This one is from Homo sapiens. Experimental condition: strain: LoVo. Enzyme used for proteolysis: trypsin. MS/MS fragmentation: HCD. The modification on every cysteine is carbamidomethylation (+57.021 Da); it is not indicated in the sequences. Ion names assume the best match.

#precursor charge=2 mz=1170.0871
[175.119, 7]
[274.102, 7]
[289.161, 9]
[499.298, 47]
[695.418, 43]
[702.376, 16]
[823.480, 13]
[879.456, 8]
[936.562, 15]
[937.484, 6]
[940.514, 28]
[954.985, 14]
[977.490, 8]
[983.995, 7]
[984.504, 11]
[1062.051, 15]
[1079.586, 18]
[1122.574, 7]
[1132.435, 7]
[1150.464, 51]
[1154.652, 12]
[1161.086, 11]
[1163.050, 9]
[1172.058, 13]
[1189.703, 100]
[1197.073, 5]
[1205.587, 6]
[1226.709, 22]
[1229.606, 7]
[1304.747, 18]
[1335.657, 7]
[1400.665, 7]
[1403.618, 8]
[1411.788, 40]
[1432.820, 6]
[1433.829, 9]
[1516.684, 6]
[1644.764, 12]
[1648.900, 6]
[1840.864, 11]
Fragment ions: 175.119 (y1), 274.102 (b3), 289.161 (y3), 499.298 (y5), 695.418 (y7), 823.480 (y8), 936.562 (y9), 983.995 (y19^2+), 984.504 (y19^2+ 13C), 1062.051 (y21^2+), 1132.435 (b11-H2O), 1150.464 (b11), 1161.086 (p-H2O^2+), 1189.703 (y12), 1304.747 (y13), 1403.618 (b14), 1432.820 (y14), 1433.829 (y14 13C), 1516.684 (b15), 1644.764 (b16), 1648.900 (y16), 1840.864 (b18)
Candidate: SEGVGTCSEKDPGVLQPVPLGGR (prob. 0.99)
Modified residues: only the fixed ones
Calculated monoisotopic mass: 2338.1587 Da
Matched intensity: 64%
Bonds covered: 13 of 22
Protein match: Zinc finger protein 609 (ZNF609, O15014)
Location: 172-194
Protein's organism: Homo sapiens
Neutral mass: 2338.160 Da